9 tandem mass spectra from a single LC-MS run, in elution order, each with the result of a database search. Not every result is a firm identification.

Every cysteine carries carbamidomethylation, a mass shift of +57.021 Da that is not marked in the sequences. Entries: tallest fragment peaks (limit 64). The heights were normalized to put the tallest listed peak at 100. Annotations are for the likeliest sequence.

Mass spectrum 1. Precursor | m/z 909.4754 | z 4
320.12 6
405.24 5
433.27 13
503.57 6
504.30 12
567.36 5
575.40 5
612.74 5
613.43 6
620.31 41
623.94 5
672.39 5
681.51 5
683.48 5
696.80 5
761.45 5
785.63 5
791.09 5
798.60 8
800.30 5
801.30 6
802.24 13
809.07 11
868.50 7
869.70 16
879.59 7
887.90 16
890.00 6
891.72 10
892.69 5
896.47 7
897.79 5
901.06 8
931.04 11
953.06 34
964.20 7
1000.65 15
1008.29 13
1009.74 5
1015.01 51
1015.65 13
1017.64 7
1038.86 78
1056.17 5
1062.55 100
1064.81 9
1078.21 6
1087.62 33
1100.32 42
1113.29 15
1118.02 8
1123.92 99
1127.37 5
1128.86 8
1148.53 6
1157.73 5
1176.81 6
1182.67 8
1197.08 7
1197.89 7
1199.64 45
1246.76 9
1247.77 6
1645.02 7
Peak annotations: 1062.55 -> y9, 1123.92 -> y31^3, 1038.86 -> y28^3, 1015.01 -> y27^3, 1100.32 -> y30^3, 953.06 -> y26^3, 887.90 -> b17^2, 869.70 -> y24^3, 1000.65 -> b19-18^2, 1113.29 -> y20^2, 433.27 -> b4-17 or b8^2, 1008.29 -> y18^2, 504.30 -> b5-17, 931.04 -> y16^2, 809.07 -> y14^2, 1246.76 -> y11, 1064.81 -> y19^2 or b20-18^2, 798.60 -> y22^3, 1197.08 -> y22^2, 320.12 -> b3-17, 1148.53 -> y21^2, 1247.77 -> y11 13C, 623.94 -> y11^2, 1009.74 -> b19^2, 761.45 -> b7-17, 567.36 -> y5
Likeliest peptide: QHALAAWSYGRPAPLPGEDQKNPSHVVCPLPLK at M+1 - 95%

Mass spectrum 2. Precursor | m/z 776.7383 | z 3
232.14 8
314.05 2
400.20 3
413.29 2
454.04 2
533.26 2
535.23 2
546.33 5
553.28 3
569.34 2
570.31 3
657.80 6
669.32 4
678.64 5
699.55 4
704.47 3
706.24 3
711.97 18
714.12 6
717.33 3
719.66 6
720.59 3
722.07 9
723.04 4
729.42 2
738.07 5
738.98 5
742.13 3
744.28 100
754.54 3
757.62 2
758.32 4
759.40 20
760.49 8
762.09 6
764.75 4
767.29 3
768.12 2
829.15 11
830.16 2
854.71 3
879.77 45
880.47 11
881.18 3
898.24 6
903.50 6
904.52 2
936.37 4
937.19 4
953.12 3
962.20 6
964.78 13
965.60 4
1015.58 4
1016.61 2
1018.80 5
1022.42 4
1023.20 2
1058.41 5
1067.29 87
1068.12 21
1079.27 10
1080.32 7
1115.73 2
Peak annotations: 879.77 -> y16^2 or b17^2, 964.78 -> y18^2, 829.15 -> y15^2, 1079.27 -> y20^2, 722.07 -> y13^2, 400.20 -> b4, 570.31 -> b6, 569.34 -> y5
Likeliest peptide: AVNDGITDVSGLDFVRVPPEAR at M+1 - 90%

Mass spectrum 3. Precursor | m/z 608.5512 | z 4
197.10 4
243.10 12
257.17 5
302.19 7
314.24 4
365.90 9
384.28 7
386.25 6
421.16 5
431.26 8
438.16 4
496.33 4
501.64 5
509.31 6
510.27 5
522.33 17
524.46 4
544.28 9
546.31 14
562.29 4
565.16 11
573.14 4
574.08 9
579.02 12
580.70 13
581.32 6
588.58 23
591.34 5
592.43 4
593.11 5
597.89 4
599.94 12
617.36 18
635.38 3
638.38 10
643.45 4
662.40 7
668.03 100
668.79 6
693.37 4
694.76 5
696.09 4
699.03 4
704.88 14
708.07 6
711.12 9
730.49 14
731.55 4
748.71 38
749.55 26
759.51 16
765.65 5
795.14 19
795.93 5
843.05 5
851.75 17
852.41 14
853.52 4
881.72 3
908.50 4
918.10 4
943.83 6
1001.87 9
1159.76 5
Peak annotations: 668.03 -> y18^3, 748.71 -> y20^3, 795.14 -> b15^2, 617.36 -> y5, 851.75 -> b16^2, 522.33 -> y9^2, 759.51 -> b14^2, 546.31 -> y4, 730.49 -> y6, 852.41 -> a9, 579.02 -> y10^2, 638.38 -> b12^2, 711.12 -> y19^3, 365.90 -> y6^2, 574.08 -> b11^2, 431.26 -> b4, 302.19 -> b3, 581.32 -> b6-18, 708.07 -> y12^2, 731.55 -> y6 13C, 643.45 -> y11^2, 881.72 -> y15^2
Likeliest peptide: GMLEPAAPLDEEIEAILAYHAR with a sodium ion in place of a proton (+21.982 Da); the site is not settled - 90%

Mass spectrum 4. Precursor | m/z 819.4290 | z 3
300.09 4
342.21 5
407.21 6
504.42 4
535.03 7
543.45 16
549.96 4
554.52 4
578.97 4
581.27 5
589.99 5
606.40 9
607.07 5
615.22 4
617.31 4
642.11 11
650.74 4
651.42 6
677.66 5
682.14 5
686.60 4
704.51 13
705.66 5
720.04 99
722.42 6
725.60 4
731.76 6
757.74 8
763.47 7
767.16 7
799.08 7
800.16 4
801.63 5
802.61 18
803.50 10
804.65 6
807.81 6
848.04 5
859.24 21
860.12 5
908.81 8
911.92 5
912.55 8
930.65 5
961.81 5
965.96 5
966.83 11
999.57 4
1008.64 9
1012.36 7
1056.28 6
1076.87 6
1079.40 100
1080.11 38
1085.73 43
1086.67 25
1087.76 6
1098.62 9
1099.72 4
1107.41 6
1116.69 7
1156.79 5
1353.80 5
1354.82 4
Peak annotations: none
Likeliest peptide: unidentified

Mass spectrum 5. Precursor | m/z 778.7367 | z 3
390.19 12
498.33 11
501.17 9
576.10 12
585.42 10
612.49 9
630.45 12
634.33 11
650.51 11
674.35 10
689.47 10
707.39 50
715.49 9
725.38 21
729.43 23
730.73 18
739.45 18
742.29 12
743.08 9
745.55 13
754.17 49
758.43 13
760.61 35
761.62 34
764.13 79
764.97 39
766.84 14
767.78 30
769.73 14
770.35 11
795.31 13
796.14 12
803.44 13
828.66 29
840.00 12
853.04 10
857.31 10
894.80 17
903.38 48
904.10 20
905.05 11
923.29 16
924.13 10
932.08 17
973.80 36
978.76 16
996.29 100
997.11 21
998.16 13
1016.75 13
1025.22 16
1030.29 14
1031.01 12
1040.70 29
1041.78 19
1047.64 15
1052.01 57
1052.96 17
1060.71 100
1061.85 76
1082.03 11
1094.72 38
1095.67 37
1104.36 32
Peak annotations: 1060.71 -> y19^2, 996.29 -> y18^2, 754.17 -> b14^2, 903.38 -> y17^2, 1094.72 -> b20^2, 973.80 -> b18^2, 828.66 -> y7, 1040.70 -> y9, 729.43 -> y6, 1041.78 -> y9 13C, 1030.29 -> b19^2, 803.44 -> b15^2, 630.45 -> y5, 853.04 -> b16^2, 612.49 -> b11^2 or y5-18
Likeliest peptide: TLEWSEALGVVAPDVVIQLEK and a potassium ion in place of a proton (+37.956 Da), position not fixed by the fragments - 40% / something else - 60%

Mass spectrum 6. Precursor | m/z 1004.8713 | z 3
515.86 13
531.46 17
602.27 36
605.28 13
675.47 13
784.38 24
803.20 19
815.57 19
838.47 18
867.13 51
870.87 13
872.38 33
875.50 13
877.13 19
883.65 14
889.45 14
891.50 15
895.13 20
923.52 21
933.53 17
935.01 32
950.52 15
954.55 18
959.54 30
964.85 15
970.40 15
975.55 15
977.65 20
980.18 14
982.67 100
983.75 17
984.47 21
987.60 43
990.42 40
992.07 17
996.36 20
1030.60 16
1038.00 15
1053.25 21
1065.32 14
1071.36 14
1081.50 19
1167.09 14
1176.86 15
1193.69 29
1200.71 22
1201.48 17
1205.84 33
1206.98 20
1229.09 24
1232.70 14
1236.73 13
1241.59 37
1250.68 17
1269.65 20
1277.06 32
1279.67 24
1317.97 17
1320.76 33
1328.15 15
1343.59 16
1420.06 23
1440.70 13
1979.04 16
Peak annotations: 982.67 -> b10 or b19-18^2, 867.13 -> y18^2, 1241.59 -> b26^2, 602.27 -> y6, 872.38 -> y10, 1205.84 -> b25^2, 1277.06 -> b27^2, 959.54 -> y11, 1193.69 -> y24^2, 1279.67 -> b13, 1229.09 -> y25^2, 923.52 -> y19^2, 1269.65 -> y26-18^2, 815.57 -> y9, 803.20 -> b16^2, 838.47 -> y17^2, 954.55 -> a10, 531.46 -> y5, 1030.60 -> y12, 1328.15 -> y27^2, 1065.32 -> y22^2, 980.18 -> y20^2, 515.86 -> y12^2 or y16^3
Likeliest peptide: GSIVVVAQEVALLGMHDYVASGGGVAASVVR at M+1 - 99%

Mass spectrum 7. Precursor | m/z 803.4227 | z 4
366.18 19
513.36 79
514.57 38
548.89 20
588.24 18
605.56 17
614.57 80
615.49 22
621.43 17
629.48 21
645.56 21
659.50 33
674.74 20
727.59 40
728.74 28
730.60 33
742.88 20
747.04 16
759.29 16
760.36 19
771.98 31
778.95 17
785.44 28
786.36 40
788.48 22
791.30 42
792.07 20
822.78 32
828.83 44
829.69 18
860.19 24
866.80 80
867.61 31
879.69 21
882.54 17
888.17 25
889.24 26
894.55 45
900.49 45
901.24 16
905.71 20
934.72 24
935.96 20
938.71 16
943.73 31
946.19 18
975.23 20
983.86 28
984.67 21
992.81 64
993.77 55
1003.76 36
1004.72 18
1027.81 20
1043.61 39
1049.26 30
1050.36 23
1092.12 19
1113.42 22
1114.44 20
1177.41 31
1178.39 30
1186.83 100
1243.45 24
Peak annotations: none
Likeliest peptide: no confident match

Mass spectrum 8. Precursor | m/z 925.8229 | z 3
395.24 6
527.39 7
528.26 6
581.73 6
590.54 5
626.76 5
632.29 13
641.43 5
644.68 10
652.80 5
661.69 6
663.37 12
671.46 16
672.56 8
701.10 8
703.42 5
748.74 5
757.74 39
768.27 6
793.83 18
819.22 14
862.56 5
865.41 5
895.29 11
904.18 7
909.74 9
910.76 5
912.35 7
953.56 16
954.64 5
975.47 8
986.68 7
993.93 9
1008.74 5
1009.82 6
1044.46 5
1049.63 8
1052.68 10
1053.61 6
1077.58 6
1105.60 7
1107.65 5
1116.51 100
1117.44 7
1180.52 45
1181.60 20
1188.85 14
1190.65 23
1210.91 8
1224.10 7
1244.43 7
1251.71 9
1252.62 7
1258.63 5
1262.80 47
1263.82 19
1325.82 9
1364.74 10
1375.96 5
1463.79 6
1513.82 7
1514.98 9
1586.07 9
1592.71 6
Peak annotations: none
Likeliest peptide: no reliable match

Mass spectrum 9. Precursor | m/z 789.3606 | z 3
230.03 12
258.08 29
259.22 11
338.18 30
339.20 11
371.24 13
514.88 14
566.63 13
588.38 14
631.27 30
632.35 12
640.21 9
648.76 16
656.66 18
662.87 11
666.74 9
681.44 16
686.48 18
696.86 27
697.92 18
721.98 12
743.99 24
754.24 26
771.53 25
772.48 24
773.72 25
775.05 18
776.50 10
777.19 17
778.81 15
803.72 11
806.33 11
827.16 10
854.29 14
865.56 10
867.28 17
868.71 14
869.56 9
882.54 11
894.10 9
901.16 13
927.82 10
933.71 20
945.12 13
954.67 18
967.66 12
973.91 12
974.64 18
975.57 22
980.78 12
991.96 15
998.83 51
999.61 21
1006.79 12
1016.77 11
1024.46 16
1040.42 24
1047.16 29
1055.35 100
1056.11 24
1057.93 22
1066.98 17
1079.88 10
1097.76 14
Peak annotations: none
Likeliest peptide: unidentified

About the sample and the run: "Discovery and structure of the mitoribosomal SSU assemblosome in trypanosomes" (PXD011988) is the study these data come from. The analysed material came from Trypanosoma brucei brucei TREU927. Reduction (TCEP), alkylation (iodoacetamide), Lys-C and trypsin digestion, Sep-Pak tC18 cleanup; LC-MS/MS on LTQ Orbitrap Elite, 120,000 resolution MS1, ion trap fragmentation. Experimental condition: strain: TREU927; material: affinity-purified mitoribosomal small subunit assembly intermediate. Protease for the digest: trypsin. Recorded on LTQ Orbitrap Elite. The fragment scans are low resolution (about ±0.5 m/z).